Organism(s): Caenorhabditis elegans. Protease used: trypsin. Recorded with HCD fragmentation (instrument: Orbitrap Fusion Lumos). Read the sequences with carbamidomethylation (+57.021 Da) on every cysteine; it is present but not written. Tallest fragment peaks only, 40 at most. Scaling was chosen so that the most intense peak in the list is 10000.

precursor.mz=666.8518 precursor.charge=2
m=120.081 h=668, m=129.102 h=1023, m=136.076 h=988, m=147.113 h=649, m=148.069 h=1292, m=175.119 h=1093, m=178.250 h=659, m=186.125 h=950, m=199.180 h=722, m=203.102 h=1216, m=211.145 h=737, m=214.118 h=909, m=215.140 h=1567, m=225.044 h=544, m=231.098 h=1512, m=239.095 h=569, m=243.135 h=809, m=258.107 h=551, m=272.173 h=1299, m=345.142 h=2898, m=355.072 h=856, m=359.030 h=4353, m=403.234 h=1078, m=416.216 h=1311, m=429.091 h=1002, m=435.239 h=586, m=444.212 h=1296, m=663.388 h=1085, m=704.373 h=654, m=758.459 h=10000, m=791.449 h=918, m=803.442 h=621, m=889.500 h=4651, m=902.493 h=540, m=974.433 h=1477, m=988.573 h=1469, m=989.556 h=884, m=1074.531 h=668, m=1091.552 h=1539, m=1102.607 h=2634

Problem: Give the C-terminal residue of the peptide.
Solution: Arginine (R)

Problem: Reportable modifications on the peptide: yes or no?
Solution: Modifications to report: none.

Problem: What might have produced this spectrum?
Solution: TENVMPLIYPR
Reliability: 0.99
Alternatives: none

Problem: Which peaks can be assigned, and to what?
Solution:
175.119	y1
272.173	y2
435.239	y3
758.459	y6
889.500	y7
988.573	y8
1102.607	y9
231.098	b2
345.142	b3
444.212	b4
203.102	a2
416.216	a4
186.125	NV-CO internal
211.145	PL internal
214.118	NV internal
136.076	imm Y